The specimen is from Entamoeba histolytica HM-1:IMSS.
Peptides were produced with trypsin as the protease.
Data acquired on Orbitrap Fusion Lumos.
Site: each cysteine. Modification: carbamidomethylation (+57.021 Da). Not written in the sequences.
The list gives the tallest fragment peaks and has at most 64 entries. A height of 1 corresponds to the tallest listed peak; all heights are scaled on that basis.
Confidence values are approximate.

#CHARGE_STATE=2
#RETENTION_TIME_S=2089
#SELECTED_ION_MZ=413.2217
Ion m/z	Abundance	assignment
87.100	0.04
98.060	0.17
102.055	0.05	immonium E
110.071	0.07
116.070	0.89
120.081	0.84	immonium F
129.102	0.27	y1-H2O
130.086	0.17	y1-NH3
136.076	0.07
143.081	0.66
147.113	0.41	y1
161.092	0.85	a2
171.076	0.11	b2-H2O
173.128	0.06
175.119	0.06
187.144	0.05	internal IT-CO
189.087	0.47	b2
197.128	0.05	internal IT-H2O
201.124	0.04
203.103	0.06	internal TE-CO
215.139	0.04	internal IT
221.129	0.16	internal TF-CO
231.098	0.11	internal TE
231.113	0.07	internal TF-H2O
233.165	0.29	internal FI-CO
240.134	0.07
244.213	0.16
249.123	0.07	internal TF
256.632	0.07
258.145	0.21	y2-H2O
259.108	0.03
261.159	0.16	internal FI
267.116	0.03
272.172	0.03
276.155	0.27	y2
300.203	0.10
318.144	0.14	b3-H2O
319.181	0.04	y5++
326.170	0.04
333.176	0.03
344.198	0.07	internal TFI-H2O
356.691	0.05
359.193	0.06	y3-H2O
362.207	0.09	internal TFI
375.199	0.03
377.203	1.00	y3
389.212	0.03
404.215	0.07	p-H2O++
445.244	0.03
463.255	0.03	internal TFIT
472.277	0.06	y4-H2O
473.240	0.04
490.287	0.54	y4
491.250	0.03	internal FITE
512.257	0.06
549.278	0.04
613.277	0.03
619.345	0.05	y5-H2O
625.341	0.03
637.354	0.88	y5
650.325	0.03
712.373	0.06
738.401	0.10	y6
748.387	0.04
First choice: STFITEK
Confidence: confident
Also possible: -
Formula: C37H60N8O13 | Theoretical neutral mass: 824.4280 Da | Error: +1.0 ppm | Intensity explained: 72% | Cleavages seen: 6 of 6 | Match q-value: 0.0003 | Order not shown by the fragments: none